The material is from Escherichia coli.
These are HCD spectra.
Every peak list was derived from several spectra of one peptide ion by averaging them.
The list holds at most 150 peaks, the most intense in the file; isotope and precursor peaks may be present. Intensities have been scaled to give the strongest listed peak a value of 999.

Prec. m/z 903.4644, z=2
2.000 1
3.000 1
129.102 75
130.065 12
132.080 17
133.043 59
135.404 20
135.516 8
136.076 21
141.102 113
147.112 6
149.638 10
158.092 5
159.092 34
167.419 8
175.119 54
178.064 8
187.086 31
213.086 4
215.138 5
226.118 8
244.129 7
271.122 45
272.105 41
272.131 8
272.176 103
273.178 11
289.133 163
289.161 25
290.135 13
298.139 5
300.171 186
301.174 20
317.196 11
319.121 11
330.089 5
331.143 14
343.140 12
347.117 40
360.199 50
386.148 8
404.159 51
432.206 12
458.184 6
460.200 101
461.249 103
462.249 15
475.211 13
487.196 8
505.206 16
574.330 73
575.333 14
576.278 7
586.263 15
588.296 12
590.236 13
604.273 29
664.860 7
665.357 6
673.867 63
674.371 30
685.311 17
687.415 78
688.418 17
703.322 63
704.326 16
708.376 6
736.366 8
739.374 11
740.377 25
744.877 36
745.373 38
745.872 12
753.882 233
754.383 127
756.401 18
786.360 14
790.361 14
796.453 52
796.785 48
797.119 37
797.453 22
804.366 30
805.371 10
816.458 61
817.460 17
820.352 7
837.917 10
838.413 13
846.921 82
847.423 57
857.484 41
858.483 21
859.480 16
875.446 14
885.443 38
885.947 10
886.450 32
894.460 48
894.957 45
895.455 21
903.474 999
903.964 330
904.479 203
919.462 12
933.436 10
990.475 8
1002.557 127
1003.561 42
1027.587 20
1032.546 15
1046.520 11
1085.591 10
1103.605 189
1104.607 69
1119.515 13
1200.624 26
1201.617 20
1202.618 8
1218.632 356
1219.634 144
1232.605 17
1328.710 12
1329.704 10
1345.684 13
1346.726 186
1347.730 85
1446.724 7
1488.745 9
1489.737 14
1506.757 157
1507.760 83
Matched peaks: y1 175.119, y2 289.161, y3 360.199, y4 461.249, y5 574.330, y6 687.415, y7 816.458, y9 1002.557, y10 1103.605, y11 1218.632, y12 1346.726, y12(2+) 673.867, y13 1506.757, y13(2+) 753.882, y14(2+) 846.921, b2 300.171, b3 460.200, b4 588.296, b5 703.322, b6 804.366, b8 990.475, b9 1119.515, b10 1232.605, b11 1345.684, b12 1446.724, y1-NH3 158.092, y10-H2O 1085.591, y11-H2O 1200.624, y12-H2O 1328.710, y12-H2O(2+) 664.860, y13-H2O 1488.745, y13-NH3 1489.737, y13-H2O(2+) 744.877, y13-NH3(2+) 745.373, y14-H2O(2+) 837.917, y14-NH3(2+) 838.413, b5-H2O 685.311, b6-H2O 786.360, a2 272.176, a3 432.206, precursor-H2O(2+) 894.460, precursor(2+) 903.474, internal-LT 215.138, internal-KD 244.129, internal-C[Carbamidomethyl]K 289.133, internal-WC[Carbamidomethyl]-CO 319.121, internal-WC[Carbamidomethyl] 347.117, internal-C[Carbamidomethyl]KD 404.159, internal-WC[Carbamidomethyl]K 475.211, internal-C[Carbamidomethyl]KDT 505.206, internal-WC[Carbamidomethyl]KD 590.236, imm(C(cam)) 133.043, imm(W) 159.092, a2 isotope 273.178, internal-C[Carbamidomethyl]K isotope 290.135, b2 isotope 301.174, y4 isotope 462.249, y5 isotope 575.333, y12-H2O(2+) isotope 665.357, y12(2+) isotope 674.371, y6 isotope 688.418, b5 isotope 704.326, y13-NH3(2+) isotope 745.872, y13(2+) isotope 754.383, b6 isotope 805.371, y7 isotope 817.460, y14(2+) isotope 847.423, precursor-H2O(2+) isotope 894.957, precursor-H2O(2+) 2nd isotope 895.455, precursor(2+) isotope 903.964, precursor(2+) 2nd isotope 904.479, y9 isotope 1003.561, y10 isotope 1104.607, y11-H2O isotope 1201.617, y11-H2O 2nd isotope 1202.618, y11 isotope 1219.634, y12-H2O isotope 1329.704, y12 isotope 1347.730, y13 isotope 1507.760
Matches:
#1 LWC[Carbamidomethyl]KDTVSELLTANR, 0.99
Modified residues: carbamidomethylation on C3
Elemental formula: C78H128N22O25S
Calculated monoisotopic mass: 1804.9142 Da
Bonds covered: 13 of 14
From protein: Argininosuccinate lyase (argH, P11447)
Organism: Escherichia coli
Order not fixed by the main ion series: V7-S8